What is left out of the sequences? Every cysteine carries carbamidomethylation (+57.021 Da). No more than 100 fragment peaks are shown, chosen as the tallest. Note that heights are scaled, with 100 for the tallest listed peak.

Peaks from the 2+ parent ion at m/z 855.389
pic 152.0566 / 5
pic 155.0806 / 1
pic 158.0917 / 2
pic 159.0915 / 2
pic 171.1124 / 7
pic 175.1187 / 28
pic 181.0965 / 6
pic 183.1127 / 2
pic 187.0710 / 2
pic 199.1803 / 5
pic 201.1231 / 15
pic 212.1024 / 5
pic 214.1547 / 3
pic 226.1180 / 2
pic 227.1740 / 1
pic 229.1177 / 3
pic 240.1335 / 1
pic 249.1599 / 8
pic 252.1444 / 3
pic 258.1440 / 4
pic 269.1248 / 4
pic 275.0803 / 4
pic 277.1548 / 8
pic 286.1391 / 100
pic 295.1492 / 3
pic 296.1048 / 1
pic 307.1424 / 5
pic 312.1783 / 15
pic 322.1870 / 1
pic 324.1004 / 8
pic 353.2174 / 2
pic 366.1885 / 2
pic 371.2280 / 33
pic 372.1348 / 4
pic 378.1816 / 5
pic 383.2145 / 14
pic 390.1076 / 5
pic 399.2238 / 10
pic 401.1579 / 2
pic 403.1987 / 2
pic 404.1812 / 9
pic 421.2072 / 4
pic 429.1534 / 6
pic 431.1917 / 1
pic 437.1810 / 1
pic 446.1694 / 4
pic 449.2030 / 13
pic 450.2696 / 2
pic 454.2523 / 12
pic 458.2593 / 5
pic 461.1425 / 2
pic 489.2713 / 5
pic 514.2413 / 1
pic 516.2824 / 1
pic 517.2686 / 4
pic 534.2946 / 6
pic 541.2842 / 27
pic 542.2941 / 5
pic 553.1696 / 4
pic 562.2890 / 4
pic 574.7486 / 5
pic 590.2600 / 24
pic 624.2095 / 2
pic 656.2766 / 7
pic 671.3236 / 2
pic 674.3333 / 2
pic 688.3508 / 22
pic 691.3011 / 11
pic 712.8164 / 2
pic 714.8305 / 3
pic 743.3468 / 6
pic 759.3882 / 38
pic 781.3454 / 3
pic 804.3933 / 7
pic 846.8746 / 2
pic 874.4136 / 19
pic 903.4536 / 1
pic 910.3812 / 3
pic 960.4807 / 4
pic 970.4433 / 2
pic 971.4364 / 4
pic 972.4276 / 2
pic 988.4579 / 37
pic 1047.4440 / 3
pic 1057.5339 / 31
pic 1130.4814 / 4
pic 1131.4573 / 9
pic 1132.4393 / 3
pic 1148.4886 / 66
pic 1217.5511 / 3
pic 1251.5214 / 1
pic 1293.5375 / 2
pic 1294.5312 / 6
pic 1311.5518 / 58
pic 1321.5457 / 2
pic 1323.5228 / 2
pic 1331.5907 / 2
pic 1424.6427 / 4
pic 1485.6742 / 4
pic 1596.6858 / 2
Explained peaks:
175.12  y1
312.18  y2
383.21  y3
454.25  y4
541.28  y5
688.35  y6
759.39  y7
874.41  y8
988.46  y9
1148.49  y10
574.75  y10++
1311.55  y11
656.28  y11++
1424.64  y12
712.82  y12++
1596.69  y14
171.11  b2
286.14  b3
399.22  b4
562.29  b5
158.09  y1-NH3
295.15  y2-NH3
366.19  y3-NH3
671.32  y6-NH3
970.44  y9-H2O
971.44  y9-NH3
1130.48  y10-H2O
1131.46  y10-NH3
1293.54  y11-H2O
1294.53  y11-NH3
258.14  a3
371.23  a4
534.29  a5
846.87  p-NH3++
187.07  int. DA
201.12  int. DI-CO
229.12  int. DI
249.16  int. IY-CO
275.08  int. CN
277.15  int. IY
296.10  int. YC-CO
324.10  int. YC
390.11  int. CND
449.20  int. GDIY
461.14  int. CNDA
553.17  int. YCND
Peptide matches:
#1 LGDIYCNDAFSAAHR, probability 99%
Modifications: only the fixed ones | Calculated mass: 1708.7628 Da | Intensity explained: 73% | Precursor neutral mass: 1708.763 Da | Order not shown by the fragments: none

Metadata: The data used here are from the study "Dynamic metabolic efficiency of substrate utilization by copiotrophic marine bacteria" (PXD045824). Organisms in this study: Alteromonas macleodii and Ruegeria pomeroyi DSS-3. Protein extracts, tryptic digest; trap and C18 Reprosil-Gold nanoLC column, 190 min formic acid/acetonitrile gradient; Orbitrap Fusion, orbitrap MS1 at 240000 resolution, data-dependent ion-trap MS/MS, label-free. Digested with trypsin. Instrument used: Orbitrap Fusion.